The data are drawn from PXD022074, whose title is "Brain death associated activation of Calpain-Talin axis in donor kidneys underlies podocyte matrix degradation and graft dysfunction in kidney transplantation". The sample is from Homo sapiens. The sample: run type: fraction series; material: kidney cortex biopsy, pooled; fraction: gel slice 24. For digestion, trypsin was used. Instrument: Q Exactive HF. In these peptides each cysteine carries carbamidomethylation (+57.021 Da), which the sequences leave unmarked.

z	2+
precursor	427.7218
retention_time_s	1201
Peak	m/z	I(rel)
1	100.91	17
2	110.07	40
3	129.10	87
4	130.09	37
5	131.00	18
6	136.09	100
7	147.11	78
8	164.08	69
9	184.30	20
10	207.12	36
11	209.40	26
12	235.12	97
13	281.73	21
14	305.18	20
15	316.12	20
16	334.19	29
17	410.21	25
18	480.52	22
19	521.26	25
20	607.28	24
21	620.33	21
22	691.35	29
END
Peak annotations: 136.09 [a1], 235.12 [b2], 129.10 [y1-18], 147.11 [y1], 164.08 [b1], 110.07 [immonium H], 130.09 [y1-17], 207.12 [a2], 334.19 [b3], 521.26 [y5], 607.28 [b6], 620.33 [y6]
Match: (+26)-HAVSEGTK
Estimated confidence: strong
Alternative assignments: none close
Mods: an acetaldehyde adduct on the N-terminus; Precursor error: -0.4 ppm; Explained intensity: 75%; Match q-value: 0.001